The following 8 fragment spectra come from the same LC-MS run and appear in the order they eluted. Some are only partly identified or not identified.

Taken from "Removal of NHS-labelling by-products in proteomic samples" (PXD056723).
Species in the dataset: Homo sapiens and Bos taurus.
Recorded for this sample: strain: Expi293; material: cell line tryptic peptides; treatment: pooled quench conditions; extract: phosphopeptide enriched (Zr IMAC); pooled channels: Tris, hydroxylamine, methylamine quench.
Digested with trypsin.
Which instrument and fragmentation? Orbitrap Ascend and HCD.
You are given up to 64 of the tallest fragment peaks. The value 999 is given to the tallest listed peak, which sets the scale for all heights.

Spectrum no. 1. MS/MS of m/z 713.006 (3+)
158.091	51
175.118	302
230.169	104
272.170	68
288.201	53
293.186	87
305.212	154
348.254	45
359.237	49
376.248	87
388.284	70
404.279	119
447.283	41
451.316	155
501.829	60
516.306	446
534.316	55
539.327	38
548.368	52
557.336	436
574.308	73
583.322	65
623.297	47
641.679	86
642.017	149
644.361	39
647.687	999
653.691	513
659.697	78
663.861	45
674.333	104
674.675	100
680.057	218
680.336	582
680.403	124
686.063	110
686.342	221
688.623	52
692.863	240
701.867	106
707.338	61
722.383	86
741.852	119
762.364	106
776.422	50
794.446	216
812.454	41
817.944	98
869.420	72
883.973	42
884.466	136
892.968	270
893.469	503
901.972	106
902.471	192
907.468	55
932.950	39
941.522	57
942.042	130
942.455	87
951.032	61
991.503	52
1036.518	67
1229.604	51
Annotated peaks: y1 +R at 175.118; y2 +I at 288.201; y3 +A at 359.237; y5 +PT at 557.336; y13++ at 762.364; b1 +[TMTpro]-A at 376.248; b2 +A at 447.283; b8++ at 623.297; b10++ +PA at 707.338; y1-NH3 at 158.091; y5-H2O at 539.327; y8-H3PO4 at 794.446; y11-H3PO4++ at 583.322; b3-H3PO4 at 516.306; b5-H3PO4 at 776.422; b7-H3PO4 at 991.503; b8-H3PO4++ at 574.308; b11-H3PO4++ at 741.852; a1 at 348.254; whole tag at 305.212
First choice: [TMTpro]-AAS[Phospho]PYSQRPAS[Phospho]PTAIR
Probability correct: 98%

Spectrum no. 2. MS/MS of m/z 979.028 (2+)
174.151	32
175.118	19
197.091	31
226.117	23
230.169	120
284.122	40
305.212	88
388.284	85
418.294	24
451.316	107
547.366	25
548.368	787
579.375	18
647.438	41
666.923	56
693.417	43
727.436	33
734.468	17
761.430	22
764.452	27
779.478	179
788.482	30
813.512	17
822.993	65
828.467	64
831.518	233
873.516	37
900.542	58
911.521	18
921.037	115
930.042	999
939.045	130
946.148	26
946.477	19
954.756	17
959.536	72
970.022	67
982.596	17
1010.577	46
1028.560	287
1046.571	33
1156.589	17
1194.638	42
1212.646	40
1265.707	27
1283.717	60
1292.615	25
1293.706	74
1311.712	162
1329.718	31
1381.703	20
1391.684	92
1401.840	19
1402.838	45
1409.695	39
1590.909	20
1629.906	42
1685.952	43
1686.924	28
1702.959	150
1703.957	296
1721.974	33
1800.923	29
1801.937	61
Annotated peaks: y1 +K[TMTpro] at 451.316; y2 +P at 548.368; y3 +V at 647.438; y4 +S at 734.468; y5 +P at 831.518; y9++ at 828.467; b6 at 959.536; b10 at 1409.695; y5-H2O at 813.512; y6-H3PO4 at 900.542; y7-H3PO4++ at 666.923; y9-H3PO4++ at 779.478; y10-H3PO4++ at 822.993; y11-H3PO4++ at 873.516; b2-H2O at 197.091; b3-H2O at 284.122; b7-H3PO4 at 1028.560; b9-H3PO4 at 1212.646; b9-H2O at 1292.615; b10-H3PO4 at 1311.712; b10-H2O at 1391.684; a10 at 1381.703; precursor-H3PO4++ at 930.042; precursor-H2O++ at 970.022; int. PQ at 226.117; whole tag at 305.212
First choice: [Acetyl]-ATSPQK[TMTpro]S[Phospho]PSVPK[TMTpro]
Probability correct: 99%

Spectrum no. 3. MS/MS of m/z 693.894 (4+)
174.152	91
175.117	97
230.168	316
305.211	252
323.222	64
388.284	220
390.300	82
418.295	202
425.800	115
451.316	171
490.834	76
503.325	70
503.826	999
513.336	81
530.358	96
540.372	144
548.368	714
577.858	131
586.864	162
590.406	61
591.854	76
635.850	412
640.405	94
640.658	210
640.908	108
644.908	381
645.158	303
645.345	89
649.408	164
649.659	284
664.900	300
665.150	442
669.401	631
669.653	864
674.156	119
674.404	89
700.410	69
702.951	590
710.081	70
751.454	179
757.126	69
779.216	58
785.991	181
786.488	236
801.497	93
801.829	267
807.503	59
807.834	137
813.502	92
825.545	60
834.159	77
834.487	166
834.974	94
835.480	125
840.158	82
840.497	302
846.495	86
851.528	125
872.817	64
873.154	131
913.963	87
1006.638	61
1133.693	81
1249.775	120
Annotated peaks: y1 +K[TMTpro] at 451.316; y2 +P at 548.368; y3++ +K[TMTpro] at 490.834; y4++ +V at 540.372; y7++ +PEV at 702.951; y9++ +PS[Phospho] at 834.974; b1 +[TMTpro]-I at 418.295; b2++ +K[TMTpro] at 425.800; y2-H2O at 530.358; y9-H3PO4++ at 785.991; b4-H3PO4 at 1006.638; b4-H3PO4++ at 503.826; b6-H3PO4++ at 635.850; a1 at 390.300; precursor-H3PO4++++ at 669.401; whole tag at 305.211; precursor-H3PO4++++ M+1 at 669.653; y9-H3PO4++ M+1 at 786.488; y9++ M+1 at 835.480
First choice: [TMTpro]-IK[TMTpro]SS[Phospho]PS[Phospho]PEVVK[TMTpro]PK[TMTpro]
Probability correct: 95%

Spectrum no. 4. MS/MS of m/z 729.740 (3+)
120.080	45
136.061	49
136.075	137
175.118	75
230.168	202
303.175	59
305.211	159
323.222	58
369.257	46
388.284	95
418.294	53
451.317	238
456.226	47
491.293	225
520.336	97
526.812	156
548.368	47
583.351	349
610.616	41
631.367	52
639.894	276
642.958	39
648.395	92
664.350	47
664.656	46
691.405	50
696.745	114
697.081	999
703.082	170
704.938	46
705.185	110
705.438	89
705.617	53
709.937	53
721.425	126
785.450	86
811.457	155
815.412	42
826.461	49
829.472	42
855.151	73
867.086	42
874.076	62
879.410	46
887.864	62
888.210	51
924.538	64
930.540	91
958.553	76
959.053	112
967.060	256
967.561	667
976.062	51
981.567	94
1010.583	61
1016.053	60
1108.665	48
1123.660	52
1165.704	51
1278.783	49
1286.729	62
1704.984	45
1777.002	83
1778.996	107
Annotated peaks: y1 +K[TMTpro] at 451.317; b1++ +[TMTpro]-K[TMTpro] at 369.257; b3 +ED at 981.567; b3++ at 491.293; b4++ +A at 526.812; b5 +L at 1165.704; b5++ at 583.351; b6 +L at 1278.783; b6++ at 639.894; b7++ +Y at 721.425; b8++ +Q at 785.450; y2-H3PO4 at 520.336; y3-H3PO4 at 648.395; y4-H3PO4 at 811.457; y5-H3PO4 at 924.538; y7-H3PO4 at 1108.665; precursor-H3PO4+++ at 697.081; immonium Y at 136.075; whole tag at 305.211
First choice: [TMTpro]-K[TMTpro]EDALLYQS[Phospho]K[TMTpro]
Probability correct: 99%

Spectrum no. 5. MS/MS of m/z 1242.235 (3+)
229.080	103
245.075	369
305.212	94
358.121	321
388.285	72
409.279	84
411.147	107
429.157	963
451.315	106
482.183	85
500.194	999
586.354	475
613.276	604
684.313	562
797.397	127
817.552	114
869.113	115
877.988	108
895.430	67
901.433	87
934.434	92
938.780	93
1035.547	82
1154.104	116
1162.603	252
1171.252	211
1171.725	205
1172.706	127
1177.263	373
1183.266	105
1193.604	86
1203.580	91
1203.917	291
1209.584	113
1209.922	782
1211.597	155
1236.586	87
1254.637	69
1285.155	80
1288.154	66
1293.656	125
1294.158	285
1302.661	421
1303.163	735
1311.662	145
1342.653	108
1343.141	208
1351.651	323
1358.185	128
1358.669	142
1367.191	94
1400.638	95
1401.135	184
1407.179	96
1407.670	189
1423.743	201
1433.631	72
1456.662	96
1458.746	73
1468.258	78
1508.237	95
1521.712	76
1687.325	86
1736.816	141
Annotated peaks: y1 +K[TMTpro] at 451.315; y4 +PLR at 817.552; y4++ at 409.279; y8++ at 586.354; y21++ at 1211.597; y25++ at 1400.638; b2 +[Acetyl]-AD at 229.080; b3 +E at 358.121; b4 +A at 429.157; b5 +A at 500.194; b6 +L at 613.276; b7 +A at 684.313; b8 +L at 797.397; y14-H3PO4++ at 877.988; y21-H3PO4++ at 1162.603; y25-H3PO4++ at 1351.651; b4-H2O at 411.147; b5-H2O at 482.183; precursor-H3PO4+++ at 1209.584; int. DE at 245.075; whole tag at 305.212; y25++ M+1 at 1401.135
First choice: [Acetyl]-ADEAALALQPGGS[Phospho]PSAAGADREAASS[Phospho]PAGEPLRK[TMTpro]
Probability correct: 70%
Alternative assignments: [Acetyl]-ADEAALALQPGGS[Phospho]PSAAGADREAAS[Phospho]SPAGEPLRK[TMTpro] [15%]

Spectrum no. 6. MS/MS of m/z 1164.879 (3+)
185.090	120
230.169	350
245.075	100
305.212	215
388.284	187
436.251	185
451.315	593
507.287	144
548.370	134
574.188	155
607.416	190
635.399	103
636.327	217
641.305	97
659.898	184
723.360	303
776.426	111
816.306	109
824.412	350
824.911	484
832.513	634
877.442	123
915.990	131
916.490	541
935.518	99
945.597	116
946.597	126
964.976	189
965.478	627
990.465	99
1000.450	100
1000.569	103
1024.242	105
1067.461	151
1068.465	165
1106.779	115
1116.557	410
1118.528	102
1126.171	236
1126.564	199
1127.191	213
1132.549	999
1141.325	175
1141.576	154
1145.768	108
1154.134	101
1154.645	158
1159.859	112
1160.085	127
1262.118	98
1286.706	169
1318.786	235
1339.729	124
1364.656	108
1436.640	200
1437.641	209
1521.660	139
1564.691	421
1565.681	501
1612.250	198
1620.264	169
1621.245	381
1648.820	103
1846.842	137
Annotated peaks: y1 +K[TMTpro] at 451.315; y5 at 832.513; y6 +L at 945.597; y9 +PDE at 1286.706; y12++ +PPS[Phospho] at 824.412; y15++ +PPS at 964.976; b1 +[TMTpro]-M at 436.251; b2 +A at 507.287; b3 +E at 636.327; b4 +S at 723.360; b11 at 1436.640; b12 +Q at 1564.691; y15-H3PO4++ at 915.990; int. PPS[Phospho]PD at 574.188; whole tag at 305.212; y12++ M+1 at 824.911; y6 M+1 at 946.597; b11 M+1 at 1437.641; b12 M+1 at 1565.681
First choice: [TMTpro]-MAESPC[Carbamidomethyl]SPSGQQPPSPPS[Phospho]PDELPANVK[TMTpro]
Probability correct: 80%
Alternative assignments: [TMTpro]-MAESPC[Carbamidomethyl]SPSGQQPPS[Phospho]PPSPDELPANVK[TMTpro] [5%]

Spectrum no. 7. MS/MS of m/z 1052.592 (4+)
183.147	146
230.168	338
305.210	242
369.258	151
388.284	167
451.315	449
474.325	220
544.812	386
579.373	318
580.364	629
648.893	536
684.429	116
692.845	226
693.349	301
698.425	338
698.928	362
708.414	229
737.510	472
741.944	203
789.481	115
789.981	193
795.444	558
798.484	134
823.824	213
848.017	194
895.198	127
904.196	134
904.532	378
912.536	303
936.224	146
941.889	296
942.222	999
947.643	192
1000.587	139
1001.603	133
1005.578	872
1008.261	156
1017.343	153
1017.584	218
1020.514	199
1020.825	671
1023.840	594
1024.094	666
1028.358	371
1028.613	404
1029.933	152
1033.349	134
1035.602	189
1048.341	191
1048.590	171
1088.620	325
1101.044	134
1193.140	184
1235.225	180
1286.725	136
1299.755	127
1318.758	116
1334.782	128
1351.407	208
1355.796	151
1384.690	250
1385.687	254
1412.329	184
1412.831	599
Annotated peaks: y1 +K[TMTpro] at 451.315; y2 +Q at 579.373; y3 +E at 708.414; y4 +S at 795.444; y6 +PI at 1005.578; y9 +PTT[Phospho] at 1384.690; y9++ at 692.845; b1 +[TMTpro]-K[TMTpro] at 737.510; b1++ at 369.258; b3 +PL at 947.643; b3++ at 474.325; b5++ +PD at 580.364; b6++ +H at 648.893; b7++ +V at 698.425; b8++ +S at 741.944; b9++ +I at 798.484; b10++ +V at 848.017; b11++ +E at 912.536; b16++ at 1355.796; b16+++ at 904.196; b17++ +L at 1412.329; b17+++ at 941.889; y7-H3PO4 at 1088.620; y7-H3PO4++ at 544.812; y9-H3PO4 at 1286.725; b9-H2O++ at 789.481; precursor-NH3++++ at 1048.341; int. PK[TMTpro]DEIL at 1000.587; whole tag at 305.210; y9++ M+1 at 693.349; b7++ M+1 at 698.928; b9-H2O++ M+1 at 789.981; b16+++ M+1 at 904.532; precursor-NH3++++ M+1 at 1048.590; y9 M+1 at 1385.687; b17++ M+1 at 1412.831
First choice: [TMTpro]-K[TMTpro]PLPDHVSIVEPK[TMTpro]DEILPTT[Phospho]PISEQK[TMTpro]
Probability correct: 98%

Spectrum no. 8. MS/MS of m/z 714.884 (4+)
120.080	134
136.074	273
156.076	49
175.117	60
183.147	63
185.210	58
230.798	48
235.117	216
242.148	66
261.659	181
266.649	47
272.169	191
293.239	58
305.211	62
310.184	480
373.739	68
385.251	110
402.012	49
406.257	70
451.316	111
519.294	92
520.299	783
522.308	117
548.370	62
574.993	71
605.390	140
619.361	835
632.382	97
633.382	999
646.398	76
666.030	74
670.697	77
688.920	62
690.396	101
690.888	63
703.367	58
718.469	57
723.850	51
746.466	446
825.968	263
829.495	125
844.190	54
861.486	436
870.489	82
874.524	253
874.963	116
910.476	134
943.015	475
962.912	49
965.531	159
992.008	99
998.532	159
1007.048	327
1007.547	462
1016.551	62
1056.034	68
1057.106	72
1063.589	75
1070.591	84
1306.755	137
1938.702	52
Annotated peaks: y1 +R at 175.117; y2 +P at 272.169; y3 +I at 385.251; y4 +H at 522.308; y4++ at 261.659; y5 +P at 619.361; y5++ at 310.184; y7 +PI at 829.495; y15++ at 874.963; y16++ +A at 910.476; y17++ +Y at 992.008; y18++ +Q at 1056.034; b1 +[TMTpro]-T at 406.257; b2 +N at 520.299; b3 +I at 633.382; b4 +L at 746.466; b5 +Q at 874.524; y12-H3PO4 at 1306.755; y15-H3PO4++ at 825.968; y16-H3PO4++ at 861.486; y17-H3PO4++ at 943.015; y18-H3PO4++ at 1007.048; y19-H3PO4++ at 1063.589; b15-H3PO4++ at 965.531; b17-H3PO4++ at 1070.591; a3 at 605.390; a4 at 718.469; precursor-H3PO4++++ at 690.396; int. PH at 235.117; int. LQ at 242.148; immonium Y at 136.074; whole tag at 305.211; y18-H3PO4++ M+1 at 1007.547
First choice: [TMTpro]-TNILQYASTRPPTLS[Phospho]PIPHIPR
Probability correct: 90%
Alternative assignments: [TMTpro]-TNILQYASTRPPT[Phospho]LSPIPHIPR [5%]